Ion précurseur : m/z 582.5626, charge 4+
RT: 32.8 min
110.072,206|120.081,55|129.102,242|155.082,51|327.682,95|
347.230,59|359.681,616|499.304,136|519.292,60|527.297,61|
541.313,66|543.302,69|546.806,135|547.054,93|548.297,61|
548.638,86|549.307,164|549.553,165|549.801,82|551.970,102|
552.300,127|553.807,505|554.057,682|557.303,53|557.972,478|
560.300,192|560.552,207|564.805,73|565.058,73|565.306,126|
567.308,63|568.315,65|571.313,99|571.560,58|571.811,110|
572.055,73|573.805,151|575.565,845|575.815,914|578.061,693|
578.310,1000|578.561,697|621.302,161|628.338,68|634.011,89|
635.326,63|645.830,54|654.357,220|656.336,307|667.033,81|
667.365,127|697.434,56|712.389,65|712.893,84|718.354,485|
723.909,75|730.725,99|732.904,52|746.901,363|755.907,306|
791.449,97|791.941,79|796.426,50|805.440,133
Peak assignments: y5 (621.302) | y6 +P (718.354) | y6 2+ (359.681) | b6 (697.434) | b16 2+ (712.389) | b17 2+ +S (755.907) | b18 2+ +V (805.440) | y5-CH4SO (557.303) | y6-CH4SO (654.357) | y6-CH4SO 2+ (327.682) | b17-H2O 2+ (746.901) | precursor-H2O 4+ (578.061) | precursor-NH3 4+ (578.310) | precursor-NH3 4+ iso1 (578.561) | b16 2+ iso1 (712.893)
Leading candidate: KRGEIIAKQGGGGGGGSVPGIERM(ox) (tentative, 60%)
Measured neutral mass: 2326.221 Da

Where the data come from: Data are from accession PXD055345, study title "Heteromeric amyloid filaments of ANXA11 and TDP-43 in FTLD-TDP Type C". The sample is from Homo sapiens. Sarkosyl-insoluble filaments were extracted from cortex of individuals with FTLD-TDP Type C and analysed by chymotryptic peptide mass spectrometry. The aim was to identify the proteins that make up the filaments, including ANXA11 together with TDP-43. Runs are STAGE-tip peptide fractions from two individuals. Experimental condition: material: prefrontal cortex, sarkosyl-insoluble filament extract; clinical group: FTLD-TDP type C; extract: sarkosyl-insoluble, chymotrypsin digest; fraction: 4. Enzymatic digestion was performed using chymotrypsin. Instrument used: Q Exactive Plus. Fragmentation used: HCD.